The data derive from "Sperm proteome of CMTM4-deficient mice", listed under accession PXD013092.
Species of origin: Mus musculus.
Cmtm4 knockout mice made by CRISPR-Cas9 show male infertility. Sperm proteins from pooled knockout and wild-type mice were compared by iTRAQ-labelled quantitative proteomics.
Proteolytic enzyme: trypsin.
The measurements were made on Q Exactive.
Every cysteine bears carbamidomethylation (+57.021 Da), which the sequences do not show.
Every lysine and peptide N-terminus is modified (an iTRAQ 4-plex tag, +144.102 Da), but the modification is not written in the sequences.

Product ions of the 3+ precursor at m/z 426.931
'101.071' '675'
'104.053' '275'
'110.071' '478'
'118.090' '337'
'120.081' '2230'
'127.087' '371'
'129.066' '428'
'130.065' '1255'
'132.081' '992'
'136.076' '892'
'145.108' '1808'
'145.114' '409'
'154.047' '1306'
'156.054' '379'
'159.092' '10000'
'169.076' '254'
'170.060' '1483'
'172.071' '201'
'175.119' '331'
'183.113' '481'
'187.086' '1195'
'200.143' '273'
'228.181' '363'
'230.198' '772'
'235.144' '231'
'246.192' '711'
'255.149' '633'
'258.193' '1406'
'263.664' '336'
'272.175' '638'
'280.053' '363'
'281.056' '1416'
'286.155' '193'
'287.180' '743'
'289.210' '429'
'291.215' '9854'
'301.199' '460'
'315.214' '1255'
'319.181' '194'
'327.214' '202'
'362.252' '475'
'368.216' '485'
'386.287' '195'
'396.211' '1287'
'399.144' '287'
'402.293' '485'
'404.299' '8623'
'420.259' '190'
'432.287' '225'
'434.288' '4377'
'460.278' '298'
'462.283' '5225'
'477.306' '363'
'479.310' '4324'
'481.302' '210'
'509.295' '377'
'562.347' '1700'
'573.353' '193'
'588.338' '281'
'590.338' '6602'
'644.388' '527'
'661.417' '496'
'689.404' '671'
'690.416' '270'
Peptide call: LGFQVWLK (almost certain)
PTMs: only the fixed ones
Formula: C58[13C]6H99N13[15N]2O12
Explained intensity: 68%
From protein: Transgelin (Tagln, P37804)
Organism: Mus musculus
What each peak is: y1 +K = 291.22, y2 +L = 404.30, b1 +L = 258.19, b2 +G = 315.21, b3 +F = 462.28, b4 +Q = 590.34, b5 +V = 689.40, y2-H2O = 386.29, y3-NH3 = 573.35, y3-NH3(2+) = 287.18, a1 = 230.20, a3 = 434.29, a4 = 562.35, a5 = 661.42, int VW = 286.16, Q immonium = 101.07, F immonium = 120.08, W immonium = 159.09, intact tag = 145.11